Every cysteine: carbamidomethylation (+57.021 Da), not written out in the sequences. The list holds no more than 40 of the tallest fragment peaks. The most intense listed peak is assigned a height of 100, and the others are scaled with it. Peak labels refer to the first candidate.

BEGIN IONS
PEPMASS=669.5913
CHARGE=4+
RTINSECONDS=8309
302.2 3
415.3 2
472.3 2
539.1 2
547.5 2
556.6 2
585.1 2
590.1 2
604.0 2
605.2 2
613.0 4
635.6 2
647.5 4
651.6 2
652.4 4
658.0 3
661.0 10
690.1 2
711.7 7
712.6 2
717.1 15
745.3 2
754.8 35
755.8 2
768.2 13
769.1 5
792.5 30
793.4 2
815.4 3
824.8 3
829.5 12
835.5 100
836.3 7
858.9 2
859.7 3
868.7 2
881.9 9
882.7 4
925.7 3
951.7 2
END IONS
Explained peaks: 690.1: y11^2; 717.1: y17^3; 792.5: y19^3; 835.5: y20^3; 302.2: b3; 754.8: b13^2 or y18^3; 829.5: y20-H2O^3 or y20-NH3^3
Suggested sequence: TAEIINEYLHLPIVEMDDFKER [0.90]
Modified residues: none | Elemental formula: C120H187N29O38S | Precursor mass error: +1.8 ppm | Matched intensity: 63% | Bond coverage: 4 of 21 | From protein: Uncharacterized phosphatase PhoE (phoE, O07617) | Protein positions: 62-83 | Observed mass: 2674.336 Da | Residues the ladder does not order: T1-A2, N6-L11, P12-R22

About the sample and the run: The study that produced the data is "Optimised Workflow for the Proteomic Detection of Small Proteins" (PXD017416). The sample is from Bacillus subtilis subsp. subtilis str. 168. Conditions of this sample: strain: 168 trp+; material: cells; extract: trypsin digest; method: LTQ Orbitrap Elite, CID. Peptides were generated by digestion with trypsin. The experiment used CID for fragmentation. Fragments were measured at unit resolution, so match them within 0.5 m/z.